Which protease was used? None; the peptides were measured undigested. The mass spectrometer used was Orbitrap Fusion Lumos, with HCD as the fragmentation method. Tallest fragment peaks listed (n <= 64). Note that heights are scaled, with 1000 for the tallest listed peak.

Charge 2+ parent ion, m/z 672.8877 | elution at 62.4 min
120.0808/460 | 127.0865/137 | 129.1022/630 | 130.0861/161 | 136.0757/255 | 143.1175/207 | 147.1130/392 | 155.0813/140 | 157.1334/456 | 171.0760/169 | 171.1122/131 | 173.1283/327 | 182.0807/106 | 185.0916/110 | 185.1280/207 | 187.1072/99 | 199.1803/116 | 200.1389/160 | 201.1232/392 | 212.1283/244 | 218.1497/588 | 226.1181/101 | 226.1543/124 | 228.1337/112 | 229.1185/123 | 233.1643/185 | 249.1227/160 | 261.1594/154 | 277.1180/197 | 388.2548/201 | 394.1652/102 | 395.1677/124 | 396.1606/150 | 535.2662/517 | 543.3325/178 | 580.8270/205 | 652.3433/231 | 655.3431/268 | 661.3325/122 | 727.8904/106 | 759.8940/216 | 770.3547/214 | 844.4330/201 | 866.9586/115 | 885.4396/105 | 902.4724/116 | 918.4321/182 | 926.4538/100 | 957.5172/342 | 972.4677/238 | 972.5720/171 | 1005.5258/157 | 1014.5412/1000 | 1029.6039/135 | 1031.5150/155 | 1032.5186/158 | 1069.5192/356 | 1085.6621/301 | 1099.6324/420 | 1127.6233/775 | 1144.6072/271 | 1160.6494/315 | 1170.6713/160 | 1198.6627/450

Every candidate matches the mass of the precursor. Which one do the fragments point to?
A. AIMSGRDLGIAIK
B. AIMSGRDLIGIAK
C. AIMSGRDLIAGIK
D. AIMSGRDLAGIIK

B, that is, AIMSGRDLIGIAK.

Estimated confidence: 99%
Marked peaks:
147.1130 y(1)
218.1497 y(2)
388.2548 y(4)
1029.6039 y(10)
1160.6494 y(11)
580.8270 y(11)++
185.1280 b(2)
844.4330 b(8)
957.5172 b(9)
1014.5412 b(10)
1127.6233 b(11)
1198.6627 b(12)
129.1022 y(1)-H2O
130.0861 y(1)-NH3
200.1389 y(2)-H2O
201.1232 y(2)-NH3
157.1334 a(2)
1099.6324 a(11)
1170.6713 a(12)